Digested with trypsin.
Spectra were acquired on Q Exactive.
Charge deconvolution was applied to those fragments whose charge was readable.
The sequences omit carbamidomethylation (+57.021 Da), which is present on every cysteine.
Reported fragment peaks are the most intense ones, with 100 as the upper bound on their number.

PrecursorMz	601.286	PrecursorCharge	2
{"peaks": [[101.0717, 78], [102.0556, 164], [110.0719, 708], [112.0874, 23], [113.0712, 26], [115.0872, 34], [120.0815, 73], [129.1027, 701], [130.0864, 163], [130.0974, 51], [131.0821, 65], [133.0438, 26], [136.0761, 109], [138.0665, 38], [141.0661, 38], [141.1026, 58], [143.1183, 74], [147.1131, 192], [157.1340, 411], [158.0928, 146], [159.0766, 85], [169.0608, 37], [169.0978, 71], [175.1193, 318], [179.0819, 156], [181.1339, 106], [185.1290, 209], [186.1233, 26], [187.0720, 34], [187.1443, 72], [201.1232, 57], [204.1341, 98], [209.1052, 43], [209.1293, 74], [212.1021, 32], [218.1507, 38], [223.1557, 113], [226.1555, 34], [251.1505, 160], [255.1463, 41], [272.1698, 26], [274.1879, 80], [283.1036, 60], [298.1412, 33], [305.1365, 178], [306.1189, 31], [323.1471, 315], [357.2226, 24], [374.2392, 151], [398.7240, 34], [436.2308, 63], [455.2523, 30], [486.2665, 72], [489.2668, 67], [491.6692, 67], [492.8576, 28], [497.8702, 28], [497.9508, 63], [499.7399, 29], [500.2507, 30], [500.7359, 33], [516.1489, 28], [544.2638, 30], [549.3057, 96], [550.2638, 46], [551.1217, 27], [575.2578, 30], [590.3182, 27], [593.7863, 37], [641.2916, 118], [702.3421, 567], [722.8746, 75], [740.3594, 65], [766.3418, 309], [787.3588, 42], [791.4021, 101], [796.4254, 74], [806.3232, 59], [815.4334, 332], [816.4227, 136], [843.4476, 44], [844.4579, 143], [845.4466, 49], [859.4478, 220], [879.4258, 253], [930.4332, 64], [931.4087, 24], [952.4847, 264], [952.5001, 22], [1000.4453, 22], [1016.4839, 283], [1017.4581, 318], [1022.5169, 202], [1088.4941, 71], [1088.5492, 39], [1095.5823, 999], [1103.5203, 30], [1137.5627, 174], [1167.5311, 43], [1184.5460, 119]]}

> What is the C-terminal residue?
R = arginine.

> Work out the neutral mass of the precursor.
Neutral mass = 2 × (m/z − 1.00728) = 1200.557 Da.

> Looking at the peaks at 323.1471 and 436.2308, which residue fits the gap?
They sit 113.0837 apart, and that matches leucine or isoleucine (L/I) (residue mass 113.0841).

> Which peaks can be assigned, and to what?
{"175.1193": "y1", "550.2638": "y4", "766.3418": "y6", "879.4258": "y7", "1016.4839": "y8", "544.2638": "y9^2", "323.1471": "b3", "436.2308": "b4", "357.2226": "y3-CH4SO", "486.2665": "y4-CH4SO", "702.3421": "y6-CH4SO", "952.4847": "y8-CH4SO", "499.7399": "y8-H2O^2", "169.0608": "b2-NH3", "305.1365": "b3-H2O", "306.1189": "b3-NH3", "158.0928": "a2", "102.0556": "imm(E)", "110.0719": "imm(H)", "112.0874": "imm(R-NH3)"}

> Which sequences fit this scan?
{"NAHLTDEVM[Oxidation]R": "99%"}

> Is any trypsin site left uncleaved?
Zero missed sites.